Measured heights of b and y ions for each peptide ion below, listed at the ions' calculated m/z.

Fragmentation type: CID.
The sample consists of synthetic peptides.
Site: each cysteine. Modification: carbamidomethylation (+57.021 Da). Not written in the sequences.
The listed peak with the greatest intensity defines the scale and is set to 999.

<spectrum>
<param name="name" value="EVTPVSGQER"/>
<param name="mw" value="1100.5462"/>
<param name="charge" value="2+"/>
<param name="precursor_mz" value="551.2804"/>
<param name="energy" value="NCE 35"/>
<x>386.701 772.395 576.274 437.225 489.242 873.442 330.166 229.118 675.342 304.162 526.287 432.220 613.319 175.119 927.442 338.175 798.399 670.341 486.759 972.511</x>
<I>999 768 629 551 201 185 149 63 44 29 26 21 18 11 5 5 4 3 2 1</I>
<label>"y7^2" "y7" "y5" "y8^2" "y4" "y8" "b3" "b2" "y6" "y2" "b5" "y3" "b6" "y1" "b9" "y6^2" "b8" "b7" "y9^2" "y9"</label>
</spectrum>

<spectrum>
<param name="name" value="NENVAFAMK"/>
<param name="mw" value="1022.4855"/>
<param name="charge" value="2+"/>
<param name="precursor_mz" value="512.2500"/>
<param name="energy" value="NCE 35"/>
<x>780.407 567.296 244.093 457.204 666.364 496.259 349.190 358.136 746.347 877.387 278.153 675.310 455.229 528.241 909.450 147.113 390.707 284.152</x>
<I>999 626 325 273 245 223 176 105 103 88 74 73 65 62 23 18 10 2</I>
<label>"y7" "y5" "b2" "b4" "y6" "y4" "y3" "b3" "b7" "b8" "y2" "b6" "y8^2" "b5" "y8" "y1" "y7^2" "y5^2"</label>
</spectrum>

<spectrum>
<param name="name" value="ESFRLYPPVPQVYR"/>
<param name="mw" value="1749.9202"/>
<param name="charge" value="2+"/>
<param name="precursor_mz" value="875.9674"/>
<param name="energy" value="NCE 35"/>
<x>955.536 811.446 1089.573 858.483 796.399 1118.599 662.362 1231.683 520.251 1576.816 633.336 478.272 616.345 761.430 694.396 1314.684 545.290 1413.753 788.912 338.182 893.452 437.251 990.504 707.380 657.846 565.309 495.756 364.150 1186.625 447.229 1387.784 1621.885 1534.853</x>
<I>999 967 453 393 307 284 251 240 138 130 80 62 60 48 45 40 32 31 31 24 20 18 16 15 12 10 9 6 6 6 3 1 1</I>
<label>"y8" "y13^2" "b9" "y7" "b6" "y9" "y5" "y10" "b4" "b13" "b5" "y8^2" "y10^2" "y6" "y11^2" "b11" "b9^2" "b12" "b13^2" "y2" "b7" "y3" "b8" "b12^2" "b11^2" "y4" "b8^2" "b3" "b10" "b7^2" "y11" "y13" "y12"</label>
</spectrum>

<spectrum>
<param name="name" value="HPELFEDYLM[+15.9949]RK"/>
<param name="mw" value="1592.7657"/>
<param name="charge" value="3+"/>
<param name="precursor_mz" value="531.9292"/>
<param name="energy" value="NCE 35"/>
<x>728.861 363.702 364.162 680.334 421.215 868.384 615.813 235.119 450.249 563.333 753.357 724.337 624.314 726.397 477.246 1031.447 841.424 559.271 282.170 303.214 516.227 485.737 970.466 377.182 1117.535 434.695 312.661 225.628 646.287 1230.619 1144.531 239.126 1359.661</x>
<I>999 283 283 147 92 80 66 53 37 37 33 29 23 23 21 16 14 11 10 8 7 5 5 3 3 3 3 2 2 1 1 1 1</I>
<label>"y11^2" "y5^2" "b3" "y10^2" "y6^2" "b7" "y9^2" "b2" "y3" "y4" "b6" "b11^2" "b5" "y5" "b4" "b8" "y6" "y8^2" "y4^2" "y2" "b8^2" "y7^2" "y7" "b6^2" "y8" "b7^2" "b5^2" "y3^2" "b10^2" "y9" "b9" "b4^2" "y10"</label>
</spectrum>

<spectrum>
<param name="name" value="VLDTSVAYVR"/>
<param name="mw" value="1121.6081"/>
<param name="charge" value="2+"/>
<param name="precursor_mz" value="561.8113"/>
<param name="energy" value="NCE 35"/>
<x>910.463 508.288 607.356 437.251 694.388 615.335 213.160 795.436 429.234 516.266 686.372 274.187 328.187 948.504 849.435 1023.547 175.119 512.277 455.735 398.222 304.182 347.698</x>
<I>999 462 336 300 238 226 214 203 183 174 149 103 94 68 53 35 35 18 14 3 3 1</I>
<label>"y8" "y4" "y5" "y3" "y6" "b6" "b2" "y7" "b4" "b5" "b7" "y2" "b3" "b9" "b8" "y9" "y1" "y9^2" "y8^2" "y7^2" "y5^2" "y6^2"</label>
</spectrum>

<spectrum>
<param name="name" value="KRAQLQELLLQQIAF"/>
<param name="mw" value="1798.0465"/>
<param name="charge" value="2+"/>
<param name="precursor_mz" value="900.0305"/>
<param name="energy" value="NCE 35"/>
<x>817.491 781.972 725.430 725.442 1193.736 1080.652 1321.795 967.568 854.484 597.372 597.383 661.401 606.325 484.288 484.299 540.830 719.409 478.266 1449.854 832.493 945.577 356.240 835.983 1202.678 285.203 1670.959 1074.619 427.746 1315.762 350.207 1443.821 1514.858 1633.975</x>
<I>999 881 507 507 308 259 185 183 105 103 103 103 39 37 37 30 29 25 25 17 15 15 12 9 8 7 7 4 3 2 2 1 1</I>
<label>"b14^2" "b13^2" "b12^2" "b6" "b10" "b9" "b11" "b8" "b7" "b10^2" "b5" "b11^2" "y5" "b8^2" "b4" "b9^2" "y6" "y4" "b12" "y7" "y8" "b3" "y14^2" "y10" "b2" "y14" "y9" "b7^2" "y11" "y3" "y12" "y13" "b14"</label>
</spectrum>

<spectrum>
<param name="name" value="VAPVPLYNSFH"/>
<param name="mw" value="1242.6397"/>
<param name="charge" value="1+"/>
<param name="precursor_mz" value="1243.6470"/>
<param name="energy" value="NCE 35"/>
<x>877.420 1073.542 1088.578 667.283 504.220 740.434 1144.579 941.509 854.477 976.489 780.367 390.177 577.371 464.287 367.234</x>
<I>999 814 206 119 54 50 44 34 26 15 12 7 4 2 2</I>
<label>"y7" "y9" "b10" "y5" "y4" "b7" "y10" "b9" "b8" "y8" "y6" "y3" "b6" "b5" "b4"</label>
</spectrum>